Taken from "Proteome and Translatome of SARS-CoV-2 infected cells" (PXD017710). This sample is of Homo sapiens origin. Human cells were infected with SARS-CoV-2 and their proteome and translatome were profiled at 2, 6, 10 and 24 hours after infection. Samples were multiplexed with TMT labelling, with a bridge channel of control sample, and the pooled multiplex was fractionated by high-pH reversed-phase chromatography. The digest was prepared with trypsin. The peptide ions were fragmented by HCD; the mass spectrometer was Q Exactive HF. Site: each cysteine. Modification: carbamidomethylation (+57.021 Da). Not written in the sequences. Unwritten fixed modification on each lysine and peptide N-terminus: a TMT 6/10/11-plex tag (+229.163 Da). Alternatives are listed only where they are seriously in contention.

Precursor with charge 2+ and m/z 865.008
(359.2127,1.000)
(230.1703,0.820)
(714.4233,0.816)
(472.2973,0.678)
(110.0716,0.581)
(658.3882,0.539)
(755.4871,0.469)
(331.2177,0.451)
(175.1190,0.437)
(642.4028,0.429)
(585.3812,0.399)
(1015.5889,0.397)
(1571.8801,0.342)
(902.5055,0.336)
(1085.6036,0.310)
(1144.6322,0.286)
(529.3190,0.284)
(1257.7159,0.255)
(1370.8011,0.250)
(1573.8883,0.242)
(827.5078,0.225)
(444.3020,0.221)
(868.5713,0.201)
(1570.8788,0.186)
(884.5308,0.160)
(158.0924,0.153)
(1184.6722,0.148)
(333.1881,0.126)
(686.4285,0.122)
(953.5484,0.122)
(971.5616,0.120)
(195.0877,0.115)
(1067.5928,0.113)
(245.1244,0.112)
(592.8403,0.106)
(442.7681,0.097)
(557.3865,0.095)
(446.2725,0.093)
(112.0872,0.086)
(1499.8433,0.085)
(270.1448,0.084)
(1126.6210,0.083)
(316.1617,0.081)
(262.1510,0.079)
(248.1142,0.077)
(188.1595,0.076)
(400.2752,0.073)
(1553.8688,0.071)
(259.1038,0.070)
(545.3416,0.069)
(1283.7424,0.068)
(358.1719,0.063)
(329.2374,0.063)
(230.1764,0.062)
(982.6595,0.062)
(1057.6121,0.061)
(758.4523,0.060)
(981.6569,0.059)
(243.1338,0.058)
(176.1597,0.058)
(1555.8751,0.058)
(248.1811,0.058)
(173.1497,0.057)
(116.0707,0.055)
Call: ELLELGSNVVIASR, 99%
Elemental formula: C73[13C]4H134N19[15N]O24
Share of listed intensity explained: 66%
Taxon: Homo sapiens
Observed mass: 1728.001 Da
Order not shown by the fragments: none
Peak labels: Imm-R-NH3 = 112.0872, y1-NH3 = 158.0924, y1 = 175.1190, whole tag = 230.1703, LE internal = 243.1338, y2-NH3 = 245.1244, GSN internal = 259.1038, y2 = 262.1510, y3-NH3 = 316.1617, a1 = 331.2177, y3 = 333.1881, GSNV internal = 358.1719, b1 = 359.2127, a2 = 444.3020, y4 = 446.2725, b2 = 472.2973, y5 = 545.3416, a3 = 557.3865, b3 = 585.3812, a4 = 686.4285, b4 = 714.4233, y7 = 758.4523, b5 = 827.5078, b6 = 884.5308, y9 = 902.5055, b7-H2O = 953.5484, b7 = 971.5616, y10 = 1015.5889, a8 = 1057.6121, b8-H2O = 1067.5928, b8 = 1085.6036, y11-H2O = 1126.6210, y11 = 1144.6322, b9 = 1184.6722, y12 = 1257.7159, b10 = 1283.7424, y13 = 1370.8011